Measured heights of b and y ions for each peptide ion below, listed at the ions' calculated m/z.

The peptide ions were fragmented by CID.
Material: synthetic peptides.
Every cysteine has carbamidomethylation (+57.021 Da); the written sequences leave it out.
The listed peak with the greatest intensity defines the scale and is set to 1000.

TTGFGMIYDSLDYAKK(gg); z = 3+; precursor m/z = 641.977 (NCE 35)
203.103;60 b2
260.124;10 b3
261.156;60 y1
312.179;30 y4++
369.693;30 y5++
389.251;80 y2
407.193;90 b4
426.235;30 y6++
460.288;140 y3
464.214;20 b5
469.751;50 y7++
527.264;60 y8++
595.254;60 b6
608.796;130 y9++
623.351;320 y4
665.338;90 y10++
708.339;70 b7
730.858;40 y11++
738.378;350 y5
759.369;190 y12++
832.387;10 b15++
832.903;100 y13++
851.462;40 y6
861.414;1000 y14++
871.402;30 b8
911.938;60 y15++
938.494;30 y7
986.429;20 b9
1053.521;20 y8
1073.461;30 b10
1216.584;10 y9
1301.572;30 b12

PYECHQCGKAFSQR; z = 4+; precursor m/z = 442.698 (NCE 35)
175.119;20 y1
261.123;90 b2
265.149;30 y7+++
269.143;30 y4++
303.178;30 y2
304.661;10 y5++
344.131;100 b5++
361.178;50 y9+++
390.166;310 b3
397.219;50 y7++
406.865;40 y10+++
408.161;80 b6++
411.171;40 b10+++
460.194;260 b11+++
477.235;240 y8++
488.176;20 b7++
503.222;190 y12+++
516.687;30 b8++
537.278;150 y4
541.264;140 y9++
550.197;20 b4
557.577;1000 y13+++
580.734;120 b9++
608.315;140 y5
609.793;70 y10++
616.253;20 b10++
687.255;70 b5
689.809;80 y11++
754.330;20 y12++

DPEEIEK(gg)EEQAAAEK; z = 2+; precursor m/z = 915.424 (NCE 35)
276.155;20 y2
342.130;40 b3
347.193;90 y3
418.230;90 y4
471.172;150 b4
489.267;110 y5
559.278;10 y9++
584.256;150 b5
617.325;90 y6
623.799;20 y10++
680.341;30 y11++
713.299;130 b6
744.862;80 y12++
746.368;150 y7
809.384;110 y13++
842.371;30 b14++
857.910;1000 y14++
875.411;270 y8
955.437;90 b7
1084.479;70 b8
1117.548;220 y9
1213.522;70 b9
1246.591;280 y10
1341.580;70 b10
1359.675;140 y11
1412.618;70 b11
1483.655;110 b12
1488.718;40 y12
1554.692;60 b13
1683.734;50 b14

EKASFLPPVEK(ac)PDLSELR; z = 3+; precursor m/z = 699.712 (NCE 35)
282.145;10 b5++
288.203;40 y2
415.224;140 y7++
416.214;40 b4
417.246;10 y3
435.740;10 b8++
500.277;60 y8++
504.278;60 y4
549.795;10 b10++
563.282;10 b5
564.798;50 y9++
617.362;80 y5
634.848;260 b11++
662.859;80 y11++
676.366;250 b6
683.374;10 b12++
711.385;1000 y12++
732.389;50 y6
767.927;30 y13++
773.419;10 b7
829.441;580 y7
841.462;30 y14++
905.467;40 b16++
920.496;20 y16++
969.540;50 b9
999.547;50 y8
1098.583;30 b10
1128.589;50 y9
1227.658;10 y10
1268.688;70 b11
1324.711;10 y11